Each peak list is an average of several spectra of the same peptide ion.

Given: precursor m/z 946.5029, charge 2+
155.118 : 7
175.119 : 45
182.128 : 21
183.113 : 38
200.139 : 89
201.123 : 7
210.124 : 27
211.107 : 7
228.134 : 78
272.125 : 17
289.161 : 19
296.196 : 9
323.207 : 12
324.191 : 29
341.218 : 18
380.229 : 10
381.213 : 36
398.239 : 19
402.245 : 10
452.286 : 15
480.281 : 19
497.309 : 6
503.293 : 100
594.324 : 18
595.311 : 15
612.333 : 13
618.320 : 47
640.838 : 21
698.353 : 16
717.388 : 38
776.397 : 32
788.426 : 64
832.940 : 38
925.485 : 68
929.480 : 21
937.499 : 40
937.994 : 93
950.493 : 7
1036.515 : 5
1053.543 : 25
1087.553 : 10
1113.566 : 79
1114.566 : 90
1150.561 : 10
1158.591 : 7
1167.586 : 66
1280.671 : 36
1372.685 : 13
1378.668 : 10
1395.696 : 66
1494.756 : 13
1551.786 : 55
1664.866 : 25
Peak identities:
175.119	y1
289.161	y2
402.245	y3
503.293	y4
618.320	y5
717.388	y6
788.426	y7
925.485	y8
1053.543	y9
1167.586	y10
1280.671	y11
640.838	y11++
1395.696	y12
698.353	y12++
1494.756	y13
1551.786	y14
776.397	y14++
1664.866	y15
832.940	y15++
228.134	b2
341.218	b3
398.239	b4
497.309	b5
612.333	b6
1036.515	y9-NH3
1150.561	y10-NH3
1378.668	y12-NH3
210.124	b2-H2O
211.107	b2-NH3
323.207	b3-H2O
324.191	b3-NH3
380.229	b4-H2O
381.213	b4-NH3
480.281	b5-NH3
594.324	b6-H2O
595.311	b6-NH3
950.493	b9-NH3
1087.553	b10-NH3
1158.591	b11-NH3
1372.685	b13-NH3
200.139	a2
937.499	parent-H2O++
937.994	parent-NH3++
272.125	int GVD
Likeliest peptide: QVIGVDINQHAVDTINR - 99%
Modifications: none
Chemical formula: C80H134N26O27
Calculated monoisotopic mass: 1890.9912 Da
Backbone bonds with an ion: 15 of 16
Taxon: Escherichia coli
Order not fixed by the main ion series: Q1-V2

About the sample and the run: The sample comes from Escherichia coli. How were the ions fragmented? By HCD.